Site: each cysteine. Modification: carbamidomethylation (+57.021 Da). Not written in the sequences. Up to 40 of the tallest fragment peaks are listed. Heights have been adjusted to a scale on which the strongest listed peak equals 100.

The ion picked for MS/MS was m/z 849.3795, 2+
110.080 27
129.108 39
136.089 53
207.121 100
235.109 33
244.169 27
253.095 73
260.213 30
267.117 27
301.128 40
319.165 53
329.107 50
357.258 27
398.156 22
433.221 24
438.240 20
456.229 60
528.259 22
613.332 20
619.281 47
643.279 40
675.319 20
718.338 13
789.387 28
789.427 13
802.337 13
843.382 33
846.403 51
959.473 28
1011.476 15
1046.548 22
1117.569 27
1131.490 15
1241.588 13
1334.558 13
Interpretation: YAEGCASLGGIYHDGK (0.90)
Theoretical neutral mass: 1696.7515 Da; Precursor error: -4.2 ppm; Matched intensity: 21%; Bond coverage: 6 of 15; Protein's organism: Helicobacter pylori; Order taken from the database: Y1-A2, E3-C5, A6-L8, G10-I11, Y12-H13, D14-K16
Annotated peaks:
b2 235.109
y3 319.165
y5 619.281
y7 789.387
y8 846.403
y11 1117.569

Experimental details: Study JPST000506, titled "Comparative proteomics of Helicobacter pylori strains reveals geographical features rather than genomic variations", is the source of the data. Sample details: organism: Helicobacter pylori. Peptides were generated by digestion with trypsin.